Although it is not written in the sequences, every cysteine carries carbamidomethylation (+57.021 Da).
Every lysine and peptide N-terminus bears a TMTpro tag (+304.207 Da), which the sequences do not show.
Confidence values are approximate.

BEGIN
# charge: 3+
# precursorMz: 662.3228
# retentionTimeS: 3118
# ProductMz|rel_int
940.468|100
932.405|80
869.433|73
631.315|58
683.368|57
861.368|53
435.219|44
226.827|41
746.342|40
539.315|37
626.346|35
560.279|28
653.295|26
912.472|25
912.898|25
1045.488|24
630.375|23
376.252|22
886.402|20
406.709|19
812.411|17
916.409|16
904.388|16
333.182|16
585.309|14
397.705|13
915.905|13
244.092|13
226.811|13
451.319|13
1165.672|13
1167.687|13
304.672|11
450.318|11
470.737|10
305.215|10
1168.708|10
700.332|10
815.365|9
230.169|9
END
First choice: AYSGEGAIADDAGNVS(fo)R 85%
Chemical formula: C76[13C]7H130N22[15N]2O32
Monoisotopic mass: 1983.9459 Da
Error: +0.4 ppm
Explained intensity: 62%
Backbone bonds with an ion: 12 of 16
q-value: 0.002
Neutral mass: 1983.947 Da
Order not fixed by the main ion series: G13-R17
Marked peaks:
244.092  int(GEG)
305.215  cleaved tag
376.252  b(1)
539.315  b(2)
560.279  y(5)
626.346  b(3)
631.315  y(6)
683.368  b(4)
746.342  y(7)
812.411  b(5)
861.368  y(8)
869.433  b(6)
912.472  a(7)
932.405  y(9)
940.468  b(7)
1045.488  y(10)

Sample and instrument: Digestion was done with trypsin. Mass spectrometer used: Orbitrap Fusion Lumos.